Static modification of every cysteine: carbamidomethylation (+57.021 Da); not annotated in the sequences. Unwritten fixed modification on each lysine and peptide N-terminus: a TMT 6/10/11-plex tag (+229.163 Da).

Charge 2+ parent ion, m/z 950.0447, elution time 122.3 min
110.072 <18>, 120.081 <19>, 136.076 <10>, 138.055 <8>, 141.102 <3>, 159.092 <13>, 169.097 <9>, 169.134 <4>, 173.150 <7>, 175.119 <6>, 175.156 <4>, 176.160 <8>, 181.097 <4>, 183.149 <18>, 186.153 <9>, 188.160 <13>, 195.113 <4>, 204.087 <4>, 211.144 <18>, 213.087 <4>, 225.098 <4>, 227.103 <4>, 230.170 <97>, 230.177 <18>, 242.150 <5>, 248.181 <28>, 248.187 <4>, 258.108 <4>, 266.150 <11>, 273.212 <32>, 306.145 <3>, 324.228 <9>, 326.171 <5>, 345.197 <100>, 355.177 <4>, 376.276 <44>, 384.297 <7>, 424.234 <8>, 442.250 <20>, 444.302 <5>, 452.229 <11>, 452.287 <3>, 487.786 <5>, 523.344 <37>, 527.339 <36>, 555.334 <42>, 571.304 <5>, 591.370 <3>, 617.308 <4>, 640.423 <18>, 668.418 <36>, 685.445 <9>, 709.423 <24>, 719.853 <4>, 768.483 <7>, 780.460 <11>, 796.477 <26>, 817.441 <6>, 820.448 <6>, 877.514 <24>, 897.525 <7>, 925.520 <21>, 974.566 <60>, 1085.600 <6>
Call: DPLLQEPPAWFK
Estimated confidence: near certain, 99%
PTMs: only the fixed ones
Monoisotopic mass: 1898.0708 Da
Mass error: +2.1 ppm
Bond coverage: 11 of 11
Species: Homo sapiens
Ion assignments:
110.072 <18> <?>, 120.081 <19> <imm(F)>, 136.076 <10> <?>, 138.055 <8> <?>, 141.102 <3> <internal PA-CO>, 159.092 <13> <imm(W)>, 169.097 <9> <internal PA>, 169.134 <4> <?>, 173.150 <7> <?>, 175.119 <6> <?>, 175.156 <4> <?>, 176.160 <8> <?>, 181.097 <4> <?>, 183.149 <18> <internal PL-CO>, 186.153 <9> <?>, 188.160 <13> <?>, 195.113 <4> <internal PP>, 204.087 <4> <?>, 211.144 <18> <internal PL>, 213.087 <4> <?>, 225.098 <4> <?>, 227.103 <4> <internal EP>, 230.170 <97> <intact tag>, 230.177 <18> <?>, 242.150 <5> <internal LQ>, 248.181 <28> <?>, 248.187 <4> <?>, 258.108 <4> <internal QE>, 266.150 <11> <internal PPA>, 273.212 <32> <?>, 306.145 <3> <?>, 324.228 <9> <internal PLL>, 326.171 <5> <?>, 345.197 <100> <b1>, 355.177 <4> <internal PAW>, 376.276 <44> <y1>, 384.297 <7> <?>, 424.234 <8> <b2-H2O>, 442.250 <20> <b2>, 444.302 <5> <?>, 452.229 <11> <internal PPAW>, 452.287 <3> <internal PLLQ>, 487.786 <5> <y6++>, 523.344 <37> <y2>, 527.339 <36> <a3>, 555.334 <42> <b3>, 571.304 <5> <?>, 591.370 <3> <?>, 617.308 <4> <?>, 640.423 <18> <a4>, 668.418 <36> <b4>, 685.445 <9> <?>, 709.423 <24> <y3>, 719.853 <4> <?>, 768.483 <7> <a5>, 780.460 <11> <y4>, 796.477 <26> <b5>, 817.441 <6> <?>, 820.448 <6> <?>, 877.514 <24> <y5>, 897.525 <7> <a6>, 925.520 <21> <b6>, 974.566 <60> <y6>, 1085.600 <6> <y7-H2O>

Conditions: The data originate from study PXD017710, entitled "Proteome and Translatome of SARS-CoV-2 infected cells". The sample derives from Homo sapiens. Sample conditions: run type: fraction series; material: cells; fraction: 6. The protease used was trypsin. The instrument was Q Exactive HF, and the fragmentation method was HCD.